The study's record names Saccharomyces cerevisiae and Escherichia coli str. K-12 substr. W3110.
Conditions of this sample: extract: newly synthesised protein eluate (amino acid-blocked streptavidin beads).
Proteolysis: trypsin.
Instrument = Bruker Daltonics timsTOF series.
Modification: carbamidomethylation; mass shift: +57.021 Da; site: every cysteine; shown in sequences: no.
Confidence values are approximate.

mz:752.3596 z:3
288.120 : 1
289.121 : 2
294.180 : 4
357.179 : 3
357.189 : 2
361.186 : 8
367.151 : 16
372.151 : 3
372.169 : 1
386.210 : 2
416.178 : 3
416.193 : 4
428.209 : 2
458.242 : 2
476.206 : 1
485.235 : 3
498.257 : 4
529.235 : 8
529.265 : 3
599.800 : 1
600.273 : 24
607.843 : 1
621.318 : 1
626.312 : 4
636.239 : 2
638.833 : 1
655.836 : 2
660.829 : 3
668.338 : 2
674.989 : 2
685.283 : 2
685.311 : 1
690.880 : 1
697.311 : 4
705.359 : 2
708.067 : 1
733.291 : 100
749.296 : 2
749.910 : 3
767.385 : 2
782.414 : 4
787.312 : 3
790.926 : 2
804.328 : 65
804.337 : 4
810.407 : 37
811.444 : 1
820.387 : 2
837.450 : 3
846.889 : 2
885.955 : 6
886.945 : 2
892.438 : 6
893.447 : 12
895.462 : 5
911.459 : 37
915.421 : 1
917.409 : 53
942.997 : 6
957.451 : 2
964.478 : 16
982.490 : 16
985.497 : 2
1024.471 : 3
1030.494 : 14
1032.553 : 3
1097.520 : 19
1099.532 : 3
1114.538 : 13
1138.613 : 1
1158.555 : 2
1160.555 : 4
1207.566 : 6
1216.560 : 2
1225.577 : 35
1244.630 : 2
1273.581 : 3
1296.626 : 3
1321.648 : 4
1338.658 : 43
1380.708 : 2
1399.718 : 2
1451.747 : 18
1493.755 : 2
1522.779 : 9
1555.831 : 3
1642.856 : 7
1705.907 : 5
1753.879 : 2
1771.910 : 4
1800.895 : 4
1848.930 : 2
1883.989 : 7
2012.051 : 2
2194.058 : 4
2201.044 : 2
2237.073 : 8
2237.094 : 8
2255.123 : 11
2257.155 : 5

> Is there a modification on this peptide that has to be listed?
No, there is none to report.

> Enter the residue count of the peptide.
It has 20 residues.

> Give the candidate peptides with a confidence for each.
REQDAPITADQLLAPCDGER
Confidence: 99%

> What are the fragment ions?
- 288.12: int TAD
- 361.19: y3
- 367.15: y6^2
- 386.21: a3
- 416.18: int TADQ
- 428.21: int ADQL
- 476.21: y4
- 498.26: int PITAD
- 529.24: b4
- 600.27: b5
- 626.31: int PITADQ
- 636.24: y5
- 660.83: b12-18^2
- 733.29: y6
- 782.41: a7
- 804.33: y7
- 810.41: b7
- 893.45: b8-18
- 911.46: b8
- 917.41: y8
- 964.48: b9-18
- 982.49: b9
- 1030.49: y9
- 1097.52: b10
- 1158.56: y10
- 1207.57: b11-18
- 1225.58: b11
- 1273.58: y11
- 1338.66: b12
- 1451.75: b13
- 1522.78: b14

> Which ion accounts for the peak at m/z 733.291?
At m/z 733.291 the ion is y6, which denotes the last 6 residues (PCDGER), charge 1+.

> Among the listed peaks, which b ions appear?
b4, b5, b7, b8, b9, b10, b11, b12, b13 and b14.

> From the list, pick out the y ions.
y3, y4, y5, y6, y7, y8, y9, y10 and y11.